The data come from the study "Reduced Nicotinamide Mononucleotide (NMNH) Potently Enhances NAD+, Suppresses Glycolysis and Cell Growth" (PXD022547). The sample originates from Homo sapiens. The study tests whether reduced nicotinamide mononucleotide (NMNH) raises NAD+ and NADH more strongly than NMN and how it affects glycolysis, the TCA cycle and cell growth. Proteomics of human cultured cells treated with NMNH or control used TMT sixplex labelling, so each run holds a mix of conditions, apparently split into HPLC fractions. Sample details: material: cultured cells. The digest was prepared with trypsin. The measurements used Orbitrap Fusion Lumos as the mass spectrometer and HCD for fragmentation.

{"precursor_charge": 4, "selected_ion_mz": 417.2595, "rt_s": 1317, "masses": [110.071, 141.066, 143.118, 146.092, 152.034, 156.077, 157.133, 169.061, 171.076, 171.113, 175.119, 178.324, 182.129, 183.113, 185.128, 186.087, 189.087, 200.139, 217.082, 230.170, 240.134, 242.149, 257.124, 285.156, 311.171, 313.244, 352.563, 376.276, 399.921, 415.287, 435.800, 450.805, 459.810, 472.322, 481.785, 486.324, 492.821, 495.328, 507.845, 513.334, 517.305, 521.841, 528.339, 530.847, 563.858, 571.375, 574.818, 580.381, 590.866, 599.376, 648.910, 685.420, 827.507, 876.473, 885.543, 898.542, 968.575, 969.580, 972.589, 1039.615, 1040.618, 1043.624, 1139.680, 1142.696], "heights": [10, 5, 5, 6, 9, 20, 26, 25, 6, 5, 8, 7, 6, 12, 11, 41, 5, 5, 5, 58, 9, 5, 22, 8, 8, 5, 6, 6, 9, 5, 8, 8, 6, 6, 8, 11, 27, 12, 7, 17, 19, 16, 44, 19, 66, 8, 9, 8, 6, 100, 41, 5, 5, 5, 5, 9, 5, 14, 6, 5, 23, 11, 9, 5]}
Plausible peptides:
1) IAGQVAAANK[TMT6plex]K[TMT6plex]H - 0.99
Formula: C68[13C]8H130N20[15N]2O19; Theoretical neutral mass: 1665.0092 Da; Precursor error: -0.2 ppm; Backbone bonds with an ion: 10 of 11; Source protein: Small ribosomal subunit protein eS19 (RPS19, P39019); Protein positions: 134-145; Protein's organism: Homo sapiens; Neutral mass: 1665.009 Da; Order taken from the database: I1-A2
Fragment ions: {"110.071": "H immonium", "143.118": "int. VA-CO", "156.077": "y1", "157.133": "a2", "171.113": "int. VA", "185.128": "b2", "186.087": "int. GQ", "230.170": "whole tag", "242.149": "b3", "257.124": "int. AGQ", "285.156": "int. GQV", "352.563": "y5^3", "399.921": "y7^3", "435.800": "y3^2", "492.821": "y4^2", "495.328": "y2-H2O", "513.334": "y2", "528.339": "y5^2", "563.858": "y6^2", "590.866": "y7-NH3^2", "599.376": "y7^2", "648.910": "y8^2"}